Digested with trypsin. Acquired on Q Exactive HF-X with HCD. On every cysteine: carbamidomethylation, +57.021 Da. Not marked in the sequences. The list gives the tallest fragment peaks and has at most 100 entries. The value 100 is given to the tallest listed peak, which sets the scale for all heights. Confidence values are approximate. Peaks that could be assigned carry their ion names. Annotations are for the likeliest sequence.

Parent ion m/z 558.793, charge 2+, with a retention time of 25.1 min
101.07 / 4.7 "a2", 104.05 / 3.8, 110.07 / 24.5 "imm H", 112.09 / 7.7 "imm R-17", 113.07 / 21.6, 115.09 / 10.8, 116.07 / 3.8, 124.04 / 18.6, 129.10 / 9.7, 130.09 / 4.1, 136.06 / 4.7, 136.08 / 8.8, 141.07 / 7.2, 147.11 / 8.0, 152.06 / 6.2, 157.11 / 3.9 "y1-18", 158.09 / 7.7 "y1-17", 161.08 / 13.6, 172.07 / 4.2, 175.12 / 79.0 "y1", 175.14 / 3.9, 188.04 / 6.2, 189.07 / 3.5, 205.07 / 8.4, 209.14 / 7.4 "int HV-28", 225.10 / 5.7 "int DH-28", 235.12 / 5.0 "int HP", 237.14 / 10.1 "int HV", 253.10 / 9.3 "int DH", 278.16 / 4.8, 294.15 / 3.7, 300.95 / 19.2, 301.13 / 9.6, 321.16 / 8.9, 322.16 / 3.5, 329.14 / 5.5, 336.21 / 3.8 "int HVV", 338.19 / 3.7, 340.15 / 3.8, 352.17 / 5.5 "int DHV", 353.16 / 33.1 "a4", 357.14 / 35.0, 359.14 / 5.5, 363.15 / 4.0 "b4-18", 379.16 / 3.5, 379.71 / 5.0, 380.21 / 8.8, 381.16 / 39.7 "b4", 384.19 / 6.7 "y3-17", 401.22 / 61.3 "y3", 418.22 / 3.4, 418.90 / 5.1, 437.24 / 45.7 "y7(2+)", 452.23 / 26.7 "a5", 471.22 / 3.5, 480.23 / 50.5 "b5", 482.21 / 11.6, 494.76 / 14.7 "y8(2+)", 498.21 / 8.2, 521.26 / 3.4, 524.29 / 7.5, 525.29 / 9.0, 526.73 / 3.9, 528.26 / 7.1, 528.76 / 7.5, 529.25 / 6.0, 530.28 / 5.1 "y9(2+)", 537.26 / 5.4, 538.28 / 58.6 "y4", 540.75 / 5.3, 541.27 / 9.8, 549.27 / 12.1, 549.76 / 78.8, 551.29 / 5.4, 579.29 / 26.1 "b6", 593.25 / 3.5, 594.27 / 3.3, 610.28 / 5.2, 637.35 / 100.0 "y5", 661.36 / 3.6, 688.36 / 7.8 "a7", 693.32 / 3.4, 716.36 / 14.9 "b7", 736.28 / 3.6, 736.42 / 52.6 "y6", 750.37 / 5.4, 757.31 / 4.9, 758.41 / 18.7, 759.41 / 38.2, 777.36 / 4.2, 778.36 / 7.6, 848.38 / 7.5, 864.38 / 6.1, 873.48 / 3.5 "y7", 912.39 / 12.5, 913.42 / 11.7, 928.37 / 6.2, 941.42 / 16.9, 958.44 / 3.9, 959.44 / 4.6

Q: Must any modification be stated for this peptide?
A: No, there is none to report.

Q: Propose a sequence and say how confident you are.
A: GADHVVHPER
Posterior probability: 0.90
Alternative assignments: none found

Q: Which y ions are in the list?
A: y1, y3, y4, y5, y6, y7, y8 and y9.